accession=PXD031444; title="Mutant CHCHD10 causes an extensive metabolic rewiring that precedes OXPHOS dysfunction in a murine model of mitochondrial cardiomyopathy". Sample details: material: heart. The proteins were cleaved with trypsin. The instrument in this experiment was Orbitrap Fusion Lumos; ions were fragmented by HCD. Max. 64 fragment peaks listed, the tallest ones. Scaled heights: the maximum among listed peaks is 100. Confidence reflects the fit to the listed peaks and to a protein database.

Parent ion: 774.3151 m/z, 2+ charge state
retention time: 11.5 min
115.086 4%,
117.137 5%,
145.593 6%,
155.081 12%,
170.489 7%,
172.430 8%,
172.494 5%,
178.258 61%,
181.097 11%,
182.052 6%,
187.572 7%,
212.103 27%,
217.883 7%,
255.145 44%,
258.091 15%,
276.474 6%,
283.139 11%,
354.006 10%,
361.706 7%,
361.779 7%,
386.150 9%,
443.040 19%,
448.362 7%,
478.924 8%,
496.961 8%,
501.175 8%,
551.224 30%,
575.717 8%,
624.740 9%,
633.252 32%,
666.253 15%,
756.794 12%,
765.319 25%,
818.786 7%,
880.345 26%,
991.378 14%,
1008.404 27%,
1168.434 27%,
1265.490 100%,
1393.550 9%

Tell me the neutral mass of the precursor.
The m/z less the proton mass (1.00728), all multiplied by 2, is 1546.616 Da.

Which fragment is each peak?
[(155.081, "b2"), (212.103, "b3"), (255.145, "a4"), (258.091, "PC[Carbamidomethyl] internal"), (283.139, "b4"), (386.150, "PC[Carbamidomethyl]Q internal"), (501.175, "PC[Carbamidomethyl]QD internal"), (551.224, "y4"), (575.717, "y9-H2O²⁺"), (624.740, "y10-NH3²⁺"), (633.252, "y10²⁺"), (666.253, "y5"), (765.319, "y6"), (880.345, "y7"), (991.378, "y8-NH3"), (1008.404, "y8"), (1168.434, "y9"), (1265.490, "y10"), (1393.550, "y12")]

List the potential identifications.
GPGAPC[Carbamidomethyl]QDVDEC[Carbamidomethyl]SR
Est. probability: 99%

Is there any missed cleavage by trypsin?
No site was missed.

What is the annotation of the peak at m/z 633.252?
m/z 633.252, ion y10²⁺, the last 10 residues (PCQDVDECSR), charge 2+.

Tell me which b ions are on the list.
b2, b3 and b4.

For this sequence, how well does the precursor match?
With a calculated m/z of 774.3143, the error comes to +1.0 ppm.